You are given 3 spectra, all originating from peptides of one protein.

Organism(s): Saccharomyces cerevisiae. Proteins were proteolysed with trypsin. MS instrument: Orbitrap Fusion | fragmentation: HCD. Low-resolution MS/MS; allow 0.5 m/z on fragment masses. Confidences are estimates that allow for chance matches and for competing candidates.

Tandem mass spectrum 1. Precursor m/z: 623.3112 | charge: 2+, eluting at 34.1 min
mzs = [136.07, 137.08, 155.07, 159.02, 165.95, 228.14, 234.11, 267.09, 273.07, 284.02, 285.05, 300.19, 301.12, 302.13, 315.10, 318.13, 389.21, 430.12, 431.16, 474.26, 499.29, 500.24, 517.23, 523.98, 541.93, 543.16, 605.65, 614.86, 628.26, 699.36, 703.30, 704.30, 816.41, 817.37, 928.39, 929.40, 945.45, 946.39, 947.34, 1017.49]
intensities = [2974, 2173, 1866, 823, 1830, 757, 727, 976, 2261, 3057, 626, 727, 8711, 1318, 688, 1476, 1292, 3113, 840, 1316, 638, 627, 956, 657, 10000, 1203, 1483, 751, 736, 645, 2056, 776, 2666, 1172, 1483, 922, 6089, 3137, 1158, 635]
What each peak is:
- 155.07: y(1)
- 318.13: y(2)
- 389.21: y(3)
- 517.23: y(4)
- 703.30: y(5)
- 816.41: y(6)
- 945.45: y(7)
- 541.93: y(8)++
- 301.12: b(2)
- 430.12: b(3)
- 928.39: b(7)
- 300.19: y(2)-H2O
- 499.29: y(4)-H2O
- 273.07: a(2)
- 159.02: immonium W
- 431.16: b(3) 13C
- 704.30: y(5) 13C
- 817.37: y(6) 13C
- 929.40: b(7) 13C
- 946.39: y(7) 13C
Interpretation: YHEIWQAYK(+8), 0.99

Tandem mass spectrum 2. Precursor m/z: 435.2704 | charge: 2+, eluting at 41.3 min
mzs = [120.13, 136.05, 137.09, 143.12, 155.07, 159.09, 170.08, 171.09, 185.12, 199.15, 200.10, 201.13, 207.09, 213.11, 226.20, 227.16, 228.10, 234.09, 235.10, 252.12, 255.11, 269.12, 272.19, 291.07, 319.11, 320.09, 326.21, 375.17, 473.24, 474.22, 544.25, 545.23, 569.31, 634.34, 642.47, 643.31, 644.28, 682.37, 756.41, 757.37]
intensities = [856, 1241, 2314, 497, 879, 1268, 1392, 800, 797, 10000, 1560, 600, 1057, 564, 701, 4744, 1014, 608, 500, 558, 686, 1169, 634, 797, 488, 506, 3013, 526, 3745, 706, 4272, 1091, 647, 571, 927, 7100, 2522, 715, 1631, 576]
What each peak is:
- 155.07: y(1)
- 269.12: y(2)
- 473.24: y(4)
- 544.25: y(5)
- 643.31: y(6)
- 756.41: y(7)
- 227.16: b(2)
- 137.09: y(1)-H2O
- 252.12: y(2)-NH3
- 199.15: a(2)
- 326.21: b(3) or y(3)
- 120.13: immonium F
- 474.22: y(4) 13C
- 545.23: y(5) 13C
- 644.28: y(6) 13C
- 757.37: y(7) 13C
Interpretation: LLVAFGNK(+8), 0.99

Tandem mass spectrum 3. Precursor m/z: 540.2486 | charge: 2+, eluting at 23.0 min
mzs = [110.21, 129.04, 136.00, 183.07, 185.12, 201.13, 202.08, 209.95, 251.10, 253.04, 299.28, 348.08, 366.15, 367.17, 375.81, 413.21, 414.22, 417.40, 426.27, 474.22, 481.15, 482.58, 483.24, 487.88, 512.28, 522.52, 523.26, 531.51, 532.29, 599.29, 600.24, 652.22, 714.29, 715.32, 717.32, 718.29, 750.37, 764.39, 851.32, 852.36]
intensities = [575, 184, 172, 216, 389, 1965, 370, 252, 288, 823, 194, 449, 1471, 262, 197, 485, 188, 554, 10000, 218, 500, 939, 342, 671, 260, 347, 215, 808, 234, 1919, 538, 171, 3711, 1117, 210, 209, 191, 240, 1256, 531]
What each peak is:
- 185.12: y(1)
- 413.21: y(3)
- 599.29: y(4)
- 714.29: y(5)
- 851.32: y(6)
- 426.27: y(6)++
- 482.58: y(7)++
- 366.15: b(3)
- 481.15: b(4)
- 348.08: b(3)-H2O
- 764.39: b(6)-NH3
- 201.13: a(2)
- 531.51: p-H2O++
- 367.17: b(3) 13C
- 414.22: y(3) 13C
- 600.24: y(4) 13C
- 715.32: y(5) 13C
- 852.36: y(6) 13C
Interpretation: DIHDWNNR(+10), 0.99

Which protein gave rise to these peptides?
Ribonucleoside-diphosphate reductase small chain 1 (RNR2, P09938).

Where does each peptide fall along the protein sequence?
YHEIWQAYK (93-101), DIHDWNNR (118-125), LLVAFGNK (338-345).

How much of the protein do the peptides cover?
Out of 399 residues, 25; that is 6%.